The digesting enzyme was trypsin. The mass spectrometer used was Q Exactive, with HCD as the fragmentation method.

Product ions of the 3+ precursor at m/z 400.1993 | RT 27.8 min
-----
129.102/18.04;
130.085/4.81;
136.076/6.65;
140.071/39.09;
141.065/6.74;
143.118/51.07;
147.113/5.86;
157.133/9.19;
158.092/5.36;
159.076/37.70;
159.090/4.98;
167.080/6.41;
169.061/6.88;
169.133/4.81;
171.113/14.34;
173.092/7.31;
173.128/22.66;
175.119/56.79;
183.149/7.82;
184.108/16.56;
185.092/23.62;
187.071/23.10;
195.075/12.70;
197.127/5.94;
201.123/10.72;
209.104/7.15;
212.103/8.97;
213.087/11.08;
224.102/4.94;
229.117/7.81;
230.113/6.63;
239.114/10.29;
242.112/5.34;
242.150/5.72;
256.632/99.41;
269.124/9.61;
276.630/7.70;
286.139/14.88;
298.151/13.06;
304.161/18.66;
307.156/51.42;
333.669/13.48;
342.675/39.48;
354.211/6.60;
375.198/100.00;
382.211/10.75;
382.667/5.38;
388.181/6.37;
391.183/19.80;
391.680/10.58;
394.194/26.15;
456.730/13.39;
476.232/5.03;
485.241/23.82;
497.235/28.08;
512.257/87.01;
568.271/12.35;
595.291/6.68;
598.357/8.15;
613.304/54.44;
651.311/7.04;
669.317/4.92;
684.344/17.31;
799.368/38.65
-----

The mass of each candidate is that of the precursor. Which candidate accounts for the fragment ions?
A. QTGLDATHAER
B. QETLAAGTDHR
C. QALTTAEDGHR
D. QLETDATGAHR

It is A, QTGLDATHAER. A count of matched b and y ions gives 13 for A, 1 for B, 1 for C and 2 for D.

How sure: 99%
Peak identities:
141.065	internal TG-H2O
143.118	internal GL-CO
158.092	y1-NH3
159.076	internal TG
171.113	internal GL
173.092	internal AT
175.119	y1
187.071	internal DA
201.123	internal LD-CO
209.104	internal HA
212.103	b2-H2O
213.087	b2-NH3
229.117	internal LD
230.113	b2
239.114	internal TH
256.632	y4²⁺
269.124	b3-H2O
286.139	internal GLD
298.151	y5-H2O²⁺
304.161	y2
307.156	y5²⁺
333.669	y6-H2O²⁺
342.675	y6²⁺
375.198	y3
382.211	b4-H2O
391.183	y7-H2O²⁺
394.194	p-H2O³⁺
456.730	y8²⁺
476.232	y9-H2O²⁺
485.241	y9²⁺
497.235	b5-H2O
512.257	y4
568.271	b6-H2O
595.291	y5-H2O
613.304	y5
669.317	b7-H2O
684.344	y6
799.368	y7